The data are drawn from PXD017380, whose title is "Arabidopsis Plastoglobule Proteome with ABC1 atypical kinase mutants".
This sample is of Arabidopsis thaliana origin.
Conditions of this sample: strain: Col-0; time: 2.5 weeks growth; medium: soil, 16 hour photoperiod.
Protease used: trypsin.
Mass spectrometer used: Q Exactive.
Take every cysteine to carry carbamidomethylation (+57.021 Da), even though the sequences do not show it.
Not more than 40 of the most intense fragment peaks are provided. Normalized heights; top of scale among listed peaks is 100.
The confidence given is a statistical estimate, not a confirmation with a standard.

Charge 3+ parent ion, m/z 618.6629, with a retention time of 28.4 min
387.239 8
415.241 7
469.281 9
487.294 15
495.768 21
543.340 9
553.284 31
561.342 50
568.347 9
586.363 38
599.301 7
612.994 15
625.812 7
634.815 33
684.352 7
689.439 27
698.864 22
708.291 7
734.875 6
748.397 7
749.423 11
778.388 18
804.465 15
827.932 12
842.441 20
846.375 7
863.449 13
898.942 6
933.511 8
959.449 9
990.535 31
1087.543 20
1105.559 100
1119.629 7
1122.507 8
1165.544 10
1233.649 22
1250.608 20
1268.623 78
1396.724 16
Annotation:
* 561.342 = y5
* 689.439 = y6 +K
* 804.465 = y7 +D
* 933.511 = y8 +E
* 990.535 = y9 +G
* 495.768 = y9++
* 1105.559 = y10 +N[Deamidated]
* 553.284 = y10++
* 1268.623 = y11 +Y
* 634.815 = y11++
* 684.352 = y12++ +V
* 734.875 = y13++ +T
* 778.388 = y14++ +S
* 827.932 = y15++ +V
* 863.449 = y16++ +A
* 487.294 = b5
* 586.363 = b6 +V
* 749.423 = b7 +Y
* 1165.544 = b11
* 1087.543 = y10-H2O
* 1250.608 = y11-H2O
* 625.812 = y11-H2O++
* 469.281 = b5-H2O
* 568.347 = b6-H2O
* 612.994 = p-NH3+++
Top candidate: KAVSTVYN[Deamidated]GEDKPGFLK
Conf.: 0.99
Modified residues: deamidation on N8
Chemical formula: C84H132N20O27
Calculated monoisotopic mass: 1852.9571 Da
Mass error: +5.3 ppm
Backbone bonds with an ion: 12 of 16
Observed mass: 1852.967 Da
Order taken from the database: P13-K17